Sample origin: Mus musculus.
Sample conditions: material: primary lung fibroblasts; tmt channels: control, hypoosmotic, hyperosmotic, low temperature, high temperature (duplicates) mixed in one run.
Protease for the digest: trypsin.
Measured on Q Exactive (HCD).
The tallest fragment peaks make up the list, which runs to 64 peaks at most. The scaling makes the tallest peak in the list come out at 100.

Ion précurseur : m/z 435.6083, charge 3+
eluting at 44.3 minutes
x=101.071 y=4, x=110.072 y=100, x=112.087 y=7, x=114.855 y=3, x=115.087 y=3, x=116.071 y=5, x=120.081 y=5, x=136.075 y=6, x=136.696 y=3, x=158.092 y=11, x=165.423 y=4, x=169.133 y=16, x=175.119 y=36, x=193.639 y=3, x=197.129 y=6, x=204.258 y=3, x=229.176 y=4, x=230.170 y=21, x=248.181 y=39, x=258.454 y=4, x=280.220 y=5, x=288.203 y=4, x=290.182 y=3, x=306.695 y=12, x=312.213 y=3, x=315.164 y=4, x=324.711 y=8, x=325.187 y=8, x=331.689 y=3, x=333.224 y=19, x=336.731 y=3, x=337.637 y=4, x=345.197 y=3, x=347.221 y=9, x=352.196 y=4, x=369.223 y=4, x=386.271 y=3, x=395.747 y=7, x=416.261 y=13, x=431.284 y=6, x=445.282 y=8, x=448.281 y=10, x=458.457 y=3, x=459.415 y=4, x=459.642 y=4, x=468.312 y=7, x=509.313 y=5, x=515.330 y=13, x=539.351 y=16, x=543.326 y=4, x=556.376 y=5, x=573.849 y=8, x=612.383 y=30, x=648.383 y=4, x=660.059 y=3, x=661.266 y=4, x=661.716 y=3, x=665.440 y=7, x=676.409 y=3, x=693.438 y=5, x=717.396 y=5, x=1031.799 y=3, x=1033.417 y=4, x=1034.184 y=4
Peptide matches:
- [TMT6plex]-RVAHPVQLR - almost certain, 99%
Modifications: a TMT 6/10/11-plex tag on the N-terminus
Formula: C55[13C]4H102N19[15N]O13
Theoretical neutral mass: 1303.8040 Da
Mass error: -0.7 ppm
Share of listed intensity explained: 63%
Organism: Mus musculus
Precursor neutral mass: 1303.803 Da
Matched peaks:
- 101.071: immonium Q
- 110.072: immonium H
- 112.087: immonium R-NH3
- 158.092: y1-NH3
- 169.133: internal-PV-CO
- 175.119: y1
- 193.639: b1++
- 197.129: internal-PV
- 230.170: tag ion
- 288.203: y2
- 306.695: y5++
- 325.187: internal-PVQ
- 347.221: b4++
- 386.271: b1
- 395.747: b5++
- 416.261: y3
- 445.282: b6++
- 468.312: b2-NH3
- 509.313: b7++
- 515.330: y4
- 539.351: b3-NH3
- 556.376: b3
- 612.383: y5
- 665.440: a4
- 676.409: b4-NH3
- 693.438: b4